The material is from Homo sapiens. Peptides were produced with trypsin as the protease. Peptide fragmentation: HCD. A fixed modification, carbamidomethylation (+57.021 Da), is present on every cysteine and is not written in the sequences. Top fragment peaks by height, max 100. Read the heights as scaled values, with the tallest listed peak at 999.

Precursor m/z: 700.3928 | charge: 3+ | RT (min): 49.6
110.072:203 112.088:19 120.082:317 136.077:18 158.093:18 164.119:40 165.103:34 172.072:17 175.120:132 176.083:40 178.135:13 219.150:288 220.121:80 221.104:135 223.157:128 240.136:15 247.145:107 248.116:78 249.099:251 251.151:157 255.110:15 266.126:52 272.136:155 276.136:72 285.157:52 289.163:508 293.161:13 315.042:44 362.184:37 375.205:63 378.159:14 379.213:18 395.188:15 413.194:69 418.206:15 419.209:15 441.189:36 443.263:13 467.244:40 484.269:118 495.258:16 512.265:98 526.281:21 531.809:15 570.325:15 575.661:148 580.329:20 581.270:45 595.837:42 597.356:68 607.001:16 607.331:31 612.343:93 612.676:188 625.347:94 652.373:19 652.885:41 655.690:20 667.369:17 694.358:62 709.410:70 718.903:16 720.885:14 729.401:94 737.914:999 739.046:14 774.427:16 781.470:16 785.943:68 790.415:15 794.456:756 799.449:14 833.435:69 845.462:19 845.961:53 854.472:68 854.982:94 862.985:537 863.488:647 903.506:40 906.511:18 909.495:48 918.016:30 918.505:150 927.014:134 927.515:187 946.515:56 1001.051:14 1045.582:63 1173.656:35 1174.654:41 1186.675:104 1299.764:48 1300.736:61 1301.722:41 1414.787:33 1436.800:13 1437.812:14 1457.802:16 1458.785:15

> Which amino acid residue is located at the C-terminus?
R = arginine.

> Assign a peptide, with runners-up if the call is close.
VFQHLGNLQVLRLYENR 0.99

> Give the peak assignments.
110.072	imm(H)
112.088	imm(R-NH3)
120.082	imm(F)
136.077	imm(Y)
158.093	y1-NH3
172.072	int GN
175.120	y1
219.150	a2
223.157	int HL-CO
247.145	b2
251.151	int HL
266.126	int QH
272.136	y2-NH3
276.136	int FQ
285.157	int LGN
289.163	y2
375.205	b3
379.213	int QHL
413.194	int FQH
418.206	y3
484.269	a4
512.265	b4
526.281	int FQHL
531.809	y8 2+
575.661	y14 3+
581.270	y4
595.837	y9 2+
597.356	a5
607.331	b5-H2O
625.347	b5
652.373	y10 2+
667.369	y16 3+
694.358	y5
709.410	y11 2+
729.401	y12-NH3 2+
737.914	y12 2+
785.943	y13-NH3 2+
794.456	y13 2+
833.435	y6-NH3
854.472	y14-NH3 2+
862.985	y14 2+
863.488	y14 2+ 13C
909.495	b8
918.016	y15-H2O 2+
918.505	y15-NH3 2+
927.014	y15 2+
927.515	y15 2+ 13C
946.515	y7-NH3
1045.582	y8-NH3
1457.802	y12-NH3